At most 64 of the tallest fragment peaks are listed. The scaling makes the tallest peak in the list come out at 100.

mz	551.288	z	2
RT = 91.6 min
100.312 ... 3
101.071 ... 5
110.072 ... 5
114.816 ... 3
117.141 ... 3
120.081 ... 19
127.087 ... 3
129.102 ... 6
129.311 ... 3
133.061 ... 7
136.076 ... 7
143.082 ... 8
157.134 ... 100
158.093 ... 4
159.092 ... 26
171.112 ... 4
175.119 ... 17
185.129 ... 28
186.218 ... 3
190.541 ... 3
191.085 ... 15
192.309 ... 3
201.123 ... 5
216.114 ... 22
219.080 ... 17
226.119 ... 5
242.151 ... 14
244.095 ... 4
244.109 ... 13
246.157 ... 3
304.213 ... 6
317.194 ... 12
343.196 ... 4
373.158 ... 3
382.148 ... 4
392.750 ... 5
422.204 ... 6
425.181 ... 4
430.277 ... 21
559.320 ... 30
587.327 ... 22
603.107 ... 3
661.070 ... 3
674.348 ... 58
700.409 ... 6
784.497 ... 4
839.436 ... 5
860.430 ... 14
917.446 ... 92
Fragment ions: 175.119: y1, 246.157: y2, 317.194: y3, 430.277: y4, 559.320: y5, 674.348: y6, 860.430: y7, 917.446: y8, 185.129: b2, 242.151: b3, 158.093: y1-NH3, 422.204: y7-NH3 2+, 157.134: a2, 143.082: int. AA, 171.112: int. LG, 216.114: int. GW-CO, 244.109: int. GW, 159.092: W immonium
What it could be:
1. ALGWDELAAR, 0.99
Modified residues: none; Formula: C49H76N14O15; Calculated mass: 1100.5615 Da; Share of listed intensity explained: 72%; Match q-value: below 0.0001; Source protein: Multimerin-2 (MMRN2, Q9H8L6); Protein's organism: Homo sapiens; Observed mass: 1100.561 Da; Cleavage: one end was not made by the enzyme

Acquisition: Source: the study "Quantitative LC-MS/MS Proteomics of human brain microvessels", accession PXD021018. The biological material was derived from Homo sapiens. Experimental condition: material: brain microvessels; extract: tryptic peptides (FASP). Enzyme: trypsin. Acquired on Q Exactive HF with HCD.